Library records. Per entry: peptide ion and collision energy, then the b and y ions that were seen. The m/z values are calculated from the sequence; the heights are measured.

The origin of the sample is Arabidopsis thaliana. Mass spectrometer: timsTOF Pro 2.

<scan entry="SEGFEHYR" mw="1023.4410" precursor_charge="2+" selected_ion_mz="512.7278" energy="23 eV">
<masses>217.082 274.103 338.182 421.172 475.241 550.214 604.284 687.273 751.352 808.374 850.337 937.416</masses>
<heights>28 22 45 12 30 11 54 13 55 100 7 9</heights>
<label>"b2" "b3" "y2" "b4" "y3" "b5" "y4" "b6" "y5" "y6" "b7" "y7"</label>
</scan>

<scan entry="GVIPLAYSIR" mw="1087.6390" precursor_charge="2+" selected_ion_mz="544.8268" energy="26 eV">
<masses>375.235 538.298 551.355 609.336 722.420 819.472</masses>
<heights>55 76 59 85 100 92</heights>
<label>"y3" "y4" "b6" "y5" "y6" "y7"</label>
</scan>

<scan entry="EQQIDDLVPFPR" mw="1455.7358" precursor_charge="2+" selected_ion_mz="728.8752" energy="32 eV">
<masses>499.251 516.293 615.361 728.445 729.305 842.389 843.472 958.499 1071.583 1199.642</masses>
<heights>81 86 85 97 98 34 55 61 52 100</heights>
<label>"b4" "y4" "y5" "y6" "b6" "b7" "y7" "y8" "y9" "y10"</label>
</scan>

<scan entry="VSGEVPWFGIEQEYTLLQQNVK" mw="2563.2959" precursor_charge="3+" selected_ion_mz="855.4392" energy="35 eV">
<masses>373.172 472.240 553.814 616.341 729.425 746.886 755.372 943.557 959.462 1106.620 1458.690</masses>
<heights>36 100 72 63 77 47 86 31 61 51 40</heights>
<label>"b4" "b5" "y9++" "y5" "y6" "y12++" "b7" "y8" "b9" "y9" "b13"</label>
</scan>

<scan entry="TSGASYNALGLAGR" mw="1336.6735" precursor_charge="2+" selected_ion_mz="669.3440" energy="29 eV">
<masses>246.108 303.178 317.146 416.262 473.283 567.241 586.367 657.404 681.284 752.321 771.447 865.405 922.427 934.510 1021.543 1092.580 1149.601</masses>
<heights>7 100 82 86 70 61 43 58 73 76 59 44 26 72 50 56 73</heights>
<label>"b3" "y3" "b4" "y4" "y5" "b6" "y6" "y7" "b7" "b8" "y8" "b9" "b10" "y9" "y10" "y11" "y12"</label>
</scan>

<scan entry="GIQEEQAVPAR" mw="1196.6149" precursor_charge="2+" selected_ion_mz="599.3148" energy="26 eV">
<masses>299.171 343.209 442.277 557.257 641.373 756.352 855.421 899.458 1027.517</masses>
<heights>43 61 100 73 54 38 61 89 58</heights>
<label>"b3" "y3" "y4" "b5" "y6" "b7" "b8" "y8" "y9"</label>
</scan>

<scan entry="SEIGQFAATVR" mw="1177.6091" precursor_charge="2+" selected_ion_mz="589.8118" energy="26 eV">
<masses>217.082 274.187 330.166 446.272 515.246 517.309 664.378 733.352 792.436 804.389 849.458 962.542</masses>
<heights>70 30 44 100 59 89 61 36 31 57 53 70</heights>
<label>"b2" "y2" "b3" "y4" "b5" "y5" "y6" "b7" "y7" "b8" "y8" "y9"</label>
</scan>

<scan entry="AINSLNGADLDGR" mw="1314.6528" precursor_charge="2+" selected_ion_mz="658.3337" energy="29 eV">
<masses>299.171 347.167 386.203 575.278 613.330 646.315 703.337 817.380 930.464 1017.496 1131.539</masses>
<heights>52 44 47 76 42 60 100 85 29 32 45</heights>
<label>"b3" "y3" "b4" "y5" "b6" "y6" "y7" "y8" "y9" "y10" "y11"</label>
</scan>

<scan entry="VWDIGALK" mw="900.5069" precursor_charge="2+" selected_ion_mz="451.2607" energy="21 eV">
<masses>286.155 388.255 401.182 501.340 616.366 642.325 755.409 802.446</masses>
<heights>25 38 36 54 100 55 19 62</heights>
<label>"b2" "y4" "b3" "y5" "y6" "b6" "b7" "y7"</label>
</scan>

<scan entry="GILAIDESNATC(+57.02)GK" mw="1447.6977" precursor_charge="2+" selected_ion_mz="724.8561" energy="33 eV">
<masses>284.197 355.234 465.213 468.318 712.388 737.325 866.367 981.394 1094.478 1165.515 1278.599</masses>
<heights>71 23 89 86 81 70 47 100 32 82 31</heights>
<label>"b3" "b4" "y4" "b5" "b7" "y7" "y8" "y9" "y10" "y11" "y12"</label>
</scan>

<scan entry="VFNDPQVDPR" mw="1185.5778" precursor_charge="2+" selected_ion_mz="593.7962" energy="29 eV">
<masses>272.172 361.187 387.199 476.214 486.267 573.267 614.326 711.378 800.394 826.405 915.421 940.448 1087.517</masses>
<heights>100 19 38 41 48 55 26 88 73 37 38 38 18</heights>
<label>"y2" "b3" "y3" "b4" "y4" "b5" "y5" "y6" "b7" "y7" "b8" "y8" "y9"</label>
</scan>

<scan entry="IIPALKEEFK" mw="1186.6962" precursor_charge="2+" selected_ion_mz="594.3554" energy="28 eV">
<masses>294.181 552.266 680.361 793.445 864.483 961.535 1041.598</masses>
<heights>57 37 33 30 35 100 49</heights>
<label>"y2" "y4" "y5" "y6" "y7" "y8" "b9"</label>
</scan>

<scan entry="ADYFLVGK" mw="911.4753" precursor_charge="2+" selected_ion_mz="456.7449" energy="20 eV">
<masses>204.134 416.287 497.203 563.355 726.419 841.445</masses>
<heights>100 87 65 21 62 58</heights>
<label>"y2" "y4" "b4" "y5" "y6" "y7"</label>
</scan>

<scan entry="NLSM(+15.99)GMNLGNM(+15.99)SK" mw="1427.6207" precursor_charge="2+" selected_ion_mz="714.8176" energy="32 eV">
<masses>234.145 315.166 381.180 462.202 495.223 519.223 552.245 650.264 665.329 764.307 779.372 877.391 910.412 967.434 1048.455 1114.469 1201.501 1282.522</masses>
<heights>75 31 85 63 100 42 62 44 67 52 91 64 56 92 22 35 36 32</heights>
<label>"y2" "b3" "y3" "b4" "y4" "b5" "y5" "b6" "y6" "b7" "y7" "b8" "y8" "y9" "b10" "y10" "y11" "b12"</label>
</scan>